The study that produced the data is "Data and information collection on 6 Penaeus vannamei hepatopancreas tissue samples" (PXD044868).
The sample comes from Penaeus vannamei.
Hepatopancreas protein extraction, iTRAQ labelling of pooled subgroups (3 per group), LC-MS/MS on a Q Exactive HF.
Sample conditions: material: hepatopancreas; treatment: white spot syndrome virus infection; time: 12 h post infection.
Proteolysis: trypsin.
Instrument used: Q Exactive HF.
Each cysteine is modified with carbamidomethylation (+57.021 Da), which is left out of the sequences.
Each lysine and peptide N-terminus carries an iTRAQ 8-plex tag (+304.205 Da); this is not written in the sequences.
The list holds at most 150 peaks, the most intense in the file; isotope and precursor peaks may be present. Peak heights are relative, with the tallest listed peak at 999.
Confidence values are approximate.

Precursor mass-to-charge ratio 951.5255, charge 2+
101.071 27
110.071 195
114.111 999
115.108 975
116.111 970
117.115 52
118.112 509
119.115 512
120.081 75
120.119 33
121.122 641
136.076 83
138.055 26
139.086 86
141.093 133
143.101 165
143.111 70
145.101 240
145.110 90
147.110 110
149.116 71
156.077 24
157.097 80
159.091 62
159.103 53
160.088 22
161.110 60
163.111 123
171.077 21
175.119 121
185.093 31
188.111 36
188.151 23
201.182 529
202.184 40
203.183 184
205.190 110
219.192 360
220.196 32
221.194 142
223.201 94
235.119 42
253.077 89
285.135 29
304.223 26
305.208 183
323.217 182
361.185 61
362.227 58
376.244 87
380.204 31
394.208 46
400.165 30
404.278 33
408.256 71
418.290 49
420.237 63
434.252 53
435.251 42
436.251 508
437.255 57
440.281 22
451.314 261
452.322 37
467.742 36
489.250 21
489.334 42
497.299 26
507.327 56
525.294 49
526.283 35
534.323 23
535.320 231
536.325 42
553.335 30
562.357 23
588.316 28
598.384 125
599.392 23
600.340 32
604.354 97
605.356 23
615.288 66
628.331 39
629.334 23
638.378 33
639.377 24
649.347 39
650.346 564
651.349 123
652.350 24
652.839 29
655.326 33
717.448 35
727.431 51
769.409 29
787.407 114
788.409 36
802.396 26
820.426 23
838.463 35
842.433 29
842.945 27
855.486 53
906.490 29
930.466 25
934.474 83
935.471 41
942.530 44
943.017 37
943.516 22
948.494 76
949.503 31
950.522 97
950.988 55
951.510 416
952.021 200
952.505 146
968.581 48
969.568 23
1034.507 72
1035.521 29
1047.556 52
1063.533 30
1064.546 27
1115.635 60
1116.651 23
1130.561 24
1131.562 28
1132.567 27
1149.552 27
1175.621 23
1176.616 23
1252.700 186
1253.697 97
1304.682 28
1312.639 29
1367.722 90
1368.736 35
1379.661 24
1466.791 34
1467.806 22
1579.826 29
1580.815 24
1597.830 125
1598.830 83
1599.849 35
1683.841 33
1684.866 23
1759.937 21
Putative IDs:
- MVN[+0.9840]HFIQEFK, probability 99%
Modifications: deamidation on N3
Mass error: +1.8 ppm
Explained intensity: 54%
Cleavages seen: 9 of 9
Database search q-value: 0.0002
Precursor neutral mass: 1901.036 Da
Residues the ladder does not order: none
What each peak is: 101.07 (imm. Q), 110.07 (imm. H), 114.11 (reporter ion), 115.11 (reporter ion), 116.11 (reporter ion), 117.12 (reporter ion), 118.11 (reporter ion), 119.12 (reporter ion), 120.12 (reporter ion), 121.12 (reporter ion), 408.26 (a1), 436.25 (b1), 437.26 (b1 M+1), 451.31 (y1), 452.32 (y1 M+1), 467.74 (b5²⁺), 507.33 (a2), 535.32 (b2), 536.33 (b2 M+1), 588.32 (b7²⁺), 598.38 (y2), 599.39 (y2 M+1), 650.35 (b3), 651.35 (b3 M+1), 652.35 (b3 M+2), 652.84 (b8²⁺), 727.43 (y3), 787.41 (b4), 788.41 (b4 M+1), 838.46 (y4-NH3), 855.49 (y4), 934.47 (b5), 935.47 (b5 M+1), 942.53 (precursor-H2O²⁺), 943.02 (precursor-NH3²⁺), 943.52 (precursor-NH3²⁺ M+1), 968.58 (y5), 1047.56 (b6), 1115.64 (y6), 1175.62 (b7), 1176.62 (b7 M+1), 1252.70 (y7), 1253.70 (y7 M+1), 1367.72 (y8), 1368.74 (y8 M+1), 1466.79 (y9), 1467.81 (y9 M+1)